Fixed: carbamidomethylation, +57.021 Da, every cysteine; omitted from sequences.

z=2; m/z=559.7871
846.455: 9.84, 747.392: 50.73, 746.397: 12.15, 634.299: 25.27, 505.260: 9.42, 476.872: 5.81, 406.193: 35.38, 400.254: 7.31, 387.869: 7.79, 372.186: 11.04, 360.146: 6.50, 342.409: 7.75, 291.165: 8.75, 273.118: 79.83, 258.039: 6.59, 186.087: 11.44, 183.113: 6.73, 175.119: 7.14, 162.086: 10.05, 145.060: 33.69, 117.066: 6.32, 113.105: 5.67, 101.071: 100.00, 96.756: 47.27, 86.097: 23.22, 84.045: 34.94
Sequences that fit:
  SGQVLEVN(+0.98)GSK (prob. 98%)
PTMs: deamidation on N8 | Molecular formula: C46H79N13O19 | Calculated monoisotopic mass: 1117.5615 Da | Precursor error: -1.7 ppm | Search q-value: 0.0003 | Protein: Vacuolar proton pump subunit B (TRIADDRAFT_32492, B3SAY3) | Protein positions: 62-72 | Measured neutral mass: 1117.560 Da | Order taken from the database: S1-G2, G9-K11
Annotation: 291.165 = y3 | 406.193 = y4 | 505.260 = y5 | 634.299 = y6 | 747.392 = y7 | 846.455 = y8 | 145.060 = b2 | 273.118 = b3 | 372.186 = b4 | 117.066 = a2 | 186.087 = GQ internal | 84.045 = imm E-H2O | 86.097 = imm L/I | 101.071 = imm Q

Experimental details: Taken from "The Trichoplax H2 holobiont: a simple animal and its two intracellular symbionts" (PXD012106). Organism: Trichoplax sp. H2. Sample details: material: whole animals. Proteins were digested with trypsin. Note that the data were acquired on Q Exactive with HCD fragmentation.